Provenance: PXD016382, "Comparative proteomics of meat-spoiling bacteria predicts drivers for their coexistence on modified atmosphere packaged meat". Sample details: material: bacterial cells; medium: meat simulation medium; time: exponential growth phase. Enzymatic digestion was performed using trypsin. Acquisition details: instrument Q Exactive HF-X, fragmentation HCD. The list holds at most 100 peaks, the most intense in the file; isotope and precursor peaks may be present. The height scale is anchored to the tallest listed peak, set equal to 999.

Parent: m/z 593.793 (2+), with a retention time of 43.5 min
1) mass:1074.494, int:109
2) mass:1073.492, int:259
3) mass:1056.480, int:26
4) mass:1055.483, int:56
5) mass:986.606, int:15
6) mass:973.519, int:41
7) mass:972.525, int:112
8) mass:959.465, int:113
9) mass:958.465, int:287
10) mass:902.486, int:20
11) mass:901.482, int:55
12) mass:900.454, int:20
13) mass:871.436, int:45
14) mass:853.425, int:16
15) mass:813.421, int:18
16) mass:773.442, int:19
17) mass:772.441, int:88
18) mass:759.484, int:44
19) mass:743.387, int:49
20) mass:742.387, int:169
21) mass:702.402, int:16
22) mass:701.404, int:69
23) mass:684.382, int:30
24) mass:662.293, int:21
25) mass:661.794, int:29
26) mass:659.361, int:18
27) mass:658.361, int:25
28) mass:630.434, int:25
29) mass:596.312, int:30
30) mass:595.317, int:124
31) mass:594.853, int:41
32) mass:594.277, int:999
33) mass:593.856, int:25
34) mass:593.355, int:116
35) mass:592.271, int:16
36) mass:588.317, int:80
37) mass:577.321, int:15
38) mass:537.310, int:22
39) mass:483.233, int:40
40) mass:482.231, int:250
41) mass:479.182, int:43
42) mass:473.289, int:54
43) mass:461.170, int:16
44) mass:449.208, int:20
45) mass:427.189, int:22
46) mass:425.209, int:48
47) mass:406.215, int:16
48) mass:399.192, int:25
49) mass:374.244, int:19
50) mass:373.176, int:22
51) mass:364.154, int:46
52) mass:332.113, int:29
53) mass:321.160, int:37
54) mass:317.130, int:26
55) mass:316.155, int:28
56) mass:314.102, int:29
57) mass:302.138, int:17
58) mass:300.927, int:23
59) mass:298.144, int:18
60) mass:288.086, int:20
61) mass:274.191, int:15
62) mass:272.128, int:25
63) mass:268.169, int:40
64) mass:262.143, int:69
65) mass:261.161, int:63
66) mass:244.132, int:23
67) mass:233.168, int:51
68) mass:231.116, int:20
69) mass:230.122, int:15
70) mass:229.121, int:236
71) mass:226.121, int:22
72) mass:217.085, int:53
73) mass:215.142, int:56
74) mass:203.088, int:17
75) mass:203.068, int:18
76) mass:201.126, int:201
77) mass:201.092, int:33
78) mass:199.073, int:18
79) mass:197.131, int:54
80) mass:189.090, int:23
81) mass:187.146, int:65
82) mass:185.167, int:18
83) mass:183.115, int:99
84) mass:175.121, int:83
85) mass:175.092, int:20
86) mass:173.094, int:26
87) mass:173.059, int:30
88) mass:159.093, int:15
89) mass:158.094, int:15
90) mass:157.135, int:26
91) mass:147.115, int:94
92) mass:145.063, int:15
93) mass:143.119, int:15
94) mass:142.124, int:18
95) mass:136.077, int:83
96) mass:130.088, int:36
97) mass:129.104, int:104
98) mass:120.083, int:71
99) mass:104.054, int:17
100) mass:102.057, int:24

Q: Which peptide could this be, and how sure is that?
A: IDSEFIGYDK
P(correct): 0.99

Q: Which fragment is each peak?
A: 958.47 y8+ | 1073.49 y9+ | 482.23 y4+ | 229.12 b2+ | 201.13 a2+ | 742.39 y6+ | 959.47 y8+ 13C | 1074.49 y9+ 13C | 129.10 y1-H2O+ | 147.12 y1+ | 136.08 imm. Y | 120.08 imm. F | 262.14 y2+ | 261.16 FI internal | 1055.48 y9-H2O+ | 217.09 SE internal | 233.17 FI-CO internal | 743.39 y6+ 13C | 425.21 y3+ | 364.15 SEF internal | 871.44 y7+ | 479.18 DSEF internal | 483.23 y4+ 13C | 130.09 y1-NH3+ | 332.11 DSE internal | 314.10 DSE-H2O internal | 316.16 b3+ | 1056.48 y9-H2O+ 13C | 102.06 imm. E | 244.13 y2-H2O+ | 189.09 SE-CO internal | 427.19 b4-H2O+ | 449.21 IGYD internal | 199.07 SE-H2O internal | 203.07 DS internal | 298.14 b3-H2O+ | 853.43 y7-H2O+ | 230.12 b2+ 13C

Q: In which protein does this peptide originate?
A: Alanine--tRNA ligase (alaS, A0AAW9K365, Carnobacterium maltaromaticum), residues 456 to 465.

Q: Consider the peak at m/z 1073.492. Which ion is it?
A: It is y9+ at m/z 1073.492: the last 9 residues (DSEFIGYDK), charge 1+.

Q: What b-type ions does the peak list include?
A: b2 and b3.

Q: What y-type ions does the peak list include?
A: y1, y2, y3, y4, y6, y7, y8 and y9.